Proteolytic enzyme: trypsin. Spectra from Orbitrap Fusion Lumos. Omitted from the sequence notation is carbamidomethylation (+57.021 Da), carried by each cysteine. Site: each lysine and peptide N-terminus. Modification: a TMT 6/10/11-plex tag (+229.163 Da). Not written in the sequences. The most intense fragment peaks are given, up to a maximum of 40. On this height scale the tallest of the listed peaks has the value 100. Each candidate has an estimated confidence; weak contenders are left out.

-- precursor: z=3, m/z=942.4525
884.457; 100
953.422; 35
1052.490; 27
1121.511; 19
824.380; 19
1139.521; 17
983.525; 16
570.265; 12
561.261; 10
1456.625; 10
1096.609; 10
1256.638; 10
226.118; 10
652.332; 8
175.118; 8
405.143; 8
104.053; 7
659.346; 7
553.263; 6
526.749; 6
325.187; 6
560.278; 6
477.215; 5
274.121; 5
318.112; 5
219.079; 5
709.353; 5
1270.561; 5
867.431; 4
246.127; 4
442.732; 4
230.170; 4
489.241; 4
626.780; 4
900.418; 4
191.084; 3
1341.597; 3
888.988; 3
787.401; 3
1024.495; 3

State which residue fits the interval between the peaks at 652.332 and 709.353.
The separation is 57.021, consistent with glycine (G) at residue mass 57.021.

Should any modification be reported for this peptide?
No, none to report.

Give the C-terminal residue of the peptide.
R = arginine.

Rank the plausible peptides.
YCVGDEVSMADLCLVPQVANAER (prob. 0.99)

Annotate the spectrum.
[(884.46, "y8"), (953.42, "b6"), (1052.49, "b7"), (1121.51, "b8-H2O"), (824.38, "b5"), (1139.52, "b8"), (983.53, "y9"), (1456.63, "b11"), (1096.61, "y10"), (1256.64, "y11"), (226.12, "internal-PQ"), (652.33, "b3"), (175.12, "y1"), (405.14, "internal-SMAD"), (104.05, "immonium M"), (659.35, "y6"), (553.26, "b2"), (325.19, "internal-VPQ"), (560.28, "y5"), (274.12, "internal-LC"), (318.11, "internal-MAD"), (219.08, "internal-SM"), (709.35, "b4"), (1270.56, "b9"), (867.43, "y8-NH3"), (246.13, "internal-LC-CO"), (442.73, "y8(2+)"), (230.17, "tag ion"), (489.24, "y4"), (191.08, "internal-SM-CO"), (1341.60, "b10"), (787.40, "y7"), (1024.50, "a7")]

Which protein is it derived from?
maleylacetoacetate isomerase (GSTZ1, A0ABI7ZPM4), residues 160 to 182.

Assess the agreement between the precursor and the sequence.
Compared with the calculated m/z (942.4538), the error amounts to -1.4 ppm.

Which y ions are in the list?
y1, y4, y5, y6, y7, y8, y9, y10 and y11.